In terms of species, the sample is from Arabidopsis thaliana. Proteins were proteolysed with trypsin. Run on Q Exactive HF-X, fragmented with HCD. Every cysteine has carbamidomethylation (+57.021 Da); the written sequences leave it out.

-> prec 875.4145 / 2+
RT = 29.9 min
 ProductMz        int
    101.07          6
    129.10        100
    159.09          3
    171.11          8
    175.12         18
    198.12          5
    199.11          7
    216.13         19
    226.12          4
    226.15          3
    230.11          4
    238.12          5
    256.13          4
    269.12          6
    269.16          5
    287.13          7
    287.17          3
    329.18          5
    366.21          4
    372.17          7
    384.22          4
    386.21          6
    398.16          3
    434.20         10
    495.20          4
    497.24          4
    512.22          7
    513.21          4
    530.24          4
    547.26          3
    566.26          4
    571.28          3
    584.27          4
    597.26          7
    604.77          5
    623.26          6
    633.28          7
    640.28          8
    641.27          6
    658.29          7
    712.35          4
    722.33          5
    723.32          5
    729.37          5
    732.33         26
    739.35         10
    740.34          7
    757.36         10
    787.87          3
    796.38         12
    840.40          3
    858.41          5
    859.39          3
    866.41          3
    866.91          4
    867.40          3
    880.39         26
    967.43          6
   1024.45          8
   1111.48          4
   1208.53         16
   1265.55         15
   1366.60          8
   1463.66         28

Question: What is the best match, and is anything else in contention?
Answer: {"ASKPTGPSGSPWYGSDR": "99%"}

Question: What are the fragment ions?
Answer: 159.09 is imm. W; 171.11 is int(PT-CO); 175.12 is y1; 198.12 is int(SK-H2O); 199.11 is int(PT); 216.13 is int(SK); 226.15 is int(KP); 238.12 is int(PTG-H2O); 256.13 is int(PTG); 269.16 is b3-H2O; 287.17 is b3; 366.21 is b4-H2O; 384.22 is b4; 434.20 is y4; 497.24 is int(PTGPSG); 597.26 is y5; 604.77 is y11²⁺; 633.28 is y12²⁺; 722.33 is b15-NH3²⁺; 723.32 is y14-H2O²⁺; 732.33 is y14²⁺; 787.87 is y15-NH3²⁺; 796.38 is y15²⁺; 866.41 is prec-H2O²⁺; 866.91 is prec-H2O²⁺+i; 880.39 is y7; 967.43 is y8; 1024.45 is y9; 1111.48 is y10; 1208.53 is y11; 1265.55 is y12; 1366.60 is y13; 1463.66 is y14